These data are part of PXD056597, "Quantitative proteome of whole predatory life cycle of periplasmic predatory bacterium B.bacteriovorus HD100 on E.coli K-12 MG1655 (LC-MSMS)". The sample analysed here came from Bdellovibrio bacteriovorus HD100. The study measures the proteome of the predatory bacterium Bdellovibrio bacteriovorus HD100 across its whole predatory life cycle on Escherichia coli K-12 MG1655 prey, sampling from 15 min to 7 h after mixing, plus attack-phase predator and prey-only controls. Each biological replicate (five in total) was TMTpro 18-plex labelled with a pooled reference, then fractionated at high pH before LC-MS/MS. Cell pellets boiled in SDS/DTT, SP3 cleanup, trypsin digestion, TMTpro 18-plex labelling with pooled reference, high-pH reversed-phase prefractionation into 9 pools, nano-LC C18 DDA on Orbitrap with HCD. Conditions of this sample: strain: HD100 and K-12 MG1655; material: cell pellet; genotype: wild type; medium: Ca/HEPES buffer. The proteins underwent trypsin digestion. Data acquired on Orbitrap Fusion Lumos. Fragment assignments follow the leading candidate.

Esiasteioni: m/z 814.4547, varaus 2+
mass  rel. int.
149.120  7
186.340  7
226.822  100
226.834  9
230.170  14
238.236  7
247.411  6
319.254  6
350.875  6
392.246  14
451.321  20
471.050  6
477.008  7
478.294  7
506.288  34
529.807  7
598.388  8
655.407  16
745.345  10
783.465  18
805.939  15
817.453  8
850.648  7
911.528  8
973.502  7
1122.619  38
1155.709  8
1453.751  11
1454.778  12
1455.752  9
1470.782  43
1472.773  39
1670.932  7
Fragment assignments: b1 392.25 | y1 451.32 | a2 478.29 | b2 506.29 | y2 598.39 | y3 655.41 | y5 783.47 | precursor-17(2+) 805.94 | y6 911.53 | b7 973.50 | y8 1122.62
Call: [TMTpro]-SNPNQGAGFK[TMTpro]
Confidence in the match: almost certain, 99%
Molecular formula: C59[13C]14H116N16[15N]4O21; Theoretical neutral mass: 1626.8975 Da; Explained intensity: 36%; Source protein: YARHG domain-containing protein (Bd2480, Q6MKC2); Protein positions: 243-252; Species: Bdellovibrio bacteriovorus; Measured neutral mass: 1626.895 Da; Residues the ladder does not order: P3-N4, G6-A7